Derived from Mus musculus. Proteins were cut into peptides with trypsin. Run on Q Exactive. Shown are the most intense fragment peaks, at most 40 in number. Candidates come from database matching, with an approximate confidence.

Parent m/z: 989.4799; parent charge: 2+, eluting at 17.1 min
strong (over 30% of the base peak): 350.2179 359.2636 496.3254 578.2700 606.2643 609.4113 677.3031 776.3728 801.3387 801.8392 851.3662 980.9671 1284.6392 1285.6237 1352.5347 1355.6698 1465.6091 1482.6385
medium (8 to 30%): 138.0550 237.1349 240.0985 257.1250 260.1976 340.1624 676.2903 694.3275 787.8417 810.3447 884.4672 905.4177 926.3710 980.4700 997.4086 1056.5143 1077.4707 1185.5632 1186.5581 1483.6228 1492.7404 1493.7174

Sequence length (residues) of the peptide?
The peptide has 17 residues.

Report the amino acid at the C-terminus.
K, that is, lysine.

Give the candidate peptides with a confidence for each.
QQTQHAVEGDC(cam)DIHVLK (99%)

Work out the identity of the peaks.
b14-NH3++ = 801.8392, precursor-NH3++ = 980.9671, b13-NH3 = 1465.6091, y4 = 496.3254, b5-NH3 = 606.2643, b6-NH3 = 677.3031, b12-NH3 = 1352.5347, y3 = 359.2636, b7-NH3 = 776.3728, b14-H2O++ = 801.3387, b15-NH3++ = 851.3662, internal IHV = 350.2179, y5 = 609.4113, y11 = 1284.6392, y12 = 1355.6698, b13 = 1482.6385, precursor-H2O++ = 980.4700, y10 iso1 = 1186.5581, y9 = 1056.5143, internal HV = 237.1349, b2-NH3 = 240.0985, b8-NH3 = 905.4177, b3-H2O = 340.1624, b14++ = 810.3447, y13 = 1492.7404, y7 = 884.4672, y2 = 260.1976, y10 = 1185.5632, b2 = 257.1250, b6 = 694.3275, b10-NH3 = 1077.4707

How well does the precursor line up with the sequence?
Theory gives m/z 989.4760; the error is then +4.0 ppm.